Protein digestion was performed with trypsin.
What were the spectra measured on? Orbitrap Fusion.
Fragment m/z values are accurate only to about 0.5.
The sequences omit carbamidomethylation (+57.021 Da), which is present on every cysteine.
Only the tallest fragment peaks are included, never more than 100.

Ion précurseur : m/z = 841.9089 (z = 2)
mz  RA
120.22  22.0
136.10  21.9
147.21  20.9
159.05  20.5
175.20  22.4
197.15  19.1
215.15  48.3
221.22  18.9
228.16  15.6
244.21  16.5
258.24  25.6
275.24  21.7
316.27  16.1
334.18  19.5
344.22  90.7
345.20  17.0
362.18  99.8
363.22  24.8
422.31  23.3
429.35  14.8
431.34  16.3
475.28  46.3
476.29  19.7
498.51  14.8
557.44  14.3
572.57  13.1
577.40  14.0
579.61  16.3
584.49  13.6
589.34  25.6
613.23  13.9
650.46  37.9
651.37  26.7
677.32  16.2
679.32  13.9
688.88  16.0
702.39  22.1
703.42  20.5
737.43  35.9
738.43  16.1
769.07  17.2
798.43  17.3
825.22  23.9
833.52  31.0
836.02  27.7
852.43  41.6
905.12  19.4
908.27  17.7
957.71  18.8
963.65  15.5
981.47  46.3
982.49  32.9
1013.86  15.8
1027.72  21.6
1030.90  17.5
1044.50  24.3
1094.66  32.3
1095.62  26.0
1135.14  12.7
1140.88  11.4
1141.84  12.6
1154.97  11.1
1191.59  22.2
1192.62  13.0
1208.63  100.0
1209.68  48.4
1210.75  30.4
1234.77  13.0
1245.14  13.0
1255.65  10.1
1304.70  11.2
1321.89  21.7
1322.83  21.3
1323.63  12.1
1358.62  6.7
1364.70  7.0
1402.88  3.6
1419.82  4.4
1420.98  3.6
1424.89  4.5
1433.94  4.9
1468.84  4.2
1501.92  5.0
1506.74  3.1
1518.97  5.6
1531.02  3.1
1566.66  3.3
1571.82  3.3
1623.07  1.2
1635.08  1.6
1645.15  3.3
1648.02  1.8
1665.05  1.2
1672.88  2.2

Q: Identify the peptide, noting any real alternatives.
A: [Acetyl]-ATFINLEDSPMFQK
Assignment confidence: 0.99
Other candidates: none

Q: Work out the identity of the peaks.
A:
1208.63,y10
362.18,b3
344.22,b3-H2O
1209.68,y10 13C
215.15,b2
475.28,b4
981.47,y8
852.43,y7
650.46,y5
737.43,y6
982.49,y8 13C
1094.66,y9
1095.62,y9 13C
258.24,y2-NH3
589.34,b5
363.22,b3 13C
422.31,y3
1191.59,y10-NH3
702.39,b6
120.22,immonium F
275.24,y2
147.21,y1
476.29,b4 13C
334.18,a3
197.15,b2-H2O
738.43,y6 13C
1192.62,y10-NH3 13C
1304.70,y11-NH3
1468.84,y12

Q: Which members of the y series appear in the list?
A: y1, y2, y3, y5, y6, y7, y8, y9, y10 and y12.

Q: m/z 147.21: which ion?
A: The signal at m/z 147.21 corresponds to y1, namely the last residue (K), charge 1+.

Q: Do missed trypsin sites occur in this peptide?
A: Missed sites: 0.